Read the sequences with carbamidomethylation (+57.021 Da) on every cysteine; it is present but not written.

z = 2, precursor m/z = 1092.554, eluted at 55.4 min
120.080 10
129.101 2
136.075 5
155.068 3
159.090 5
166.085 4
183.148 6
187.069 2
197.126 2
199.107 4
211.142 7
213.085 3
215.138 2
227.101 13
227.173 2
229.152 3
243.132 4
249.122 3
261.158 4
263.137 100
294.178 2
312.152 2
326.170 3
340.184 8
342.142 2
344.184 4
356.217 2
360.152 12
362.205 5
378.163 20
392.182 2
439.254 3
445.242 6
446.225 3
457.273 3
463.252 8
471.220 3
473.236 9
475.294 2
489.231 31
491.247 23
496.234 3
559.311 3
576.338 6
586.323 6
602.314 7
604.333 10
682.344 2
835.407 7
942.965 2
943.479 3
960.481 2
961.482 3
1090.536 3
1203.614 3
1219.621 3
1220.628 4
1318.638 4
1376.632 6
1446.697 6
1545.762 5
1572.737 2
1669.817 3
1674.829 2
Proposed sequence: GELPLEVQDLEDEIAGLSTR 90%
Elemental formula: C93H154N24O36 | Theoretical neutral mass: 2183.0958 Da | Explained intensity: 13% | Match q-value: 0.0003
Ions assigned: 604.333 y6 | 602.314 y11²⁺ | 586.323 y6-H2O | 1446.697 y13 | 1545.762 y14 | 1318.638 y12 | 1090.536 y10 | 961.482 y9 | 1203.614 y11 | 943.479 y9-H2O | 187.069 b2 | 942.965 y17²⁺ | 1674.829 y15

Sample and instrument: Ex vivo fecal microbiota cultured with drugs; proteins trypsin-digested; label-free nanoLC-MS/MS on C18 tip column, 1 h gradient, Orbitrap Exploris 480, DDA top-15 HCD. The sample: organism: human gut metagenome; material: feces (ex vivo cultured gut microbiota). Protease used: trypsin. Recorded with HCD fragmentation (instrument: Orbitrap Exploris 480).